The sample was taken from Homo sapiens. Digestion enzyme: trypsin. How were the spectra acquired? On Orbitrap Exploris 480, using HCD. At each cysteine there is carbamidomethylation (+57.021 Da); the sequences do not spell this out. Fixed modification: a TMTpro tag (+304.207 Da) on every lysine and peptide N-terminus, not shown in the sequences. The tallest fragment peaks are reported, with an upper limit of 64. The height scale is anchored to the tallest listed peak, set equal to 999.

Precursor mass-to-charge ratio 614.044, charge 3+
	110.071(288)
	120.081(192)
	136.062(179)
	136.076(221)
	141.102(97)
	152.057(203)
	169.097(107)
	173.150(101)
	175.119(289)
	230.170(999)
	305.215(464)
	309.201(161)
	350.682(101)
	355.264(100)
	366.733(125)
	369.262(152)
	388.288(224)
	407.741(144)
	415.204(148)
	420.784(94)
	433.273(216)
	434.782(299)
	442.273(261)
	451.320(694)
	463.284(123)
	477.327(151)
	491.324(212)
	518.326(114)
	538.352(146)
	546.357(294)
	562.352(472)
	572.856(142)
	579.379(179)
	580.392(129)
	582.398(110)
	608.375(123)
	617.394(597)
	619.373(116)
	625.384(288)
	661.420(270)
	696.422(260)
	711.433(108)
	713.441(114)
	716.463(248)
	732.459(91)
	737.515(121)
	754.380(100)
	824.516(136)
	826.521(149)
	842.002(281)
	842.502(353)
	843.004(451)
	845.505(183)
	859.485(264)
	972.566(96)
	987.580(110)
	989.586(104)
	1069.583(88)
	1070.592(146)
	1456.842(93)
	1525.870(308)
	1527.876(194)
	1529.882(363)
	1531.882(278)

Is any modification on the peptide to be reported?
Modifications to report: none.

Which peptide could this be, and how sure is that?
KMIYASSK [near certain]

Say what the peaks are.
y1 451.320; y2 538.352; y3 625.384; y4 696.422; y5 859.485; y6 972.566; b1 737.515; b1 2+ 369.262; b2 2+ 434.782; b3 2+ 491.324; b4 2+ 572.856; b5 2+ 608.375; Imm-Y 136.076; cleaved tag 305.215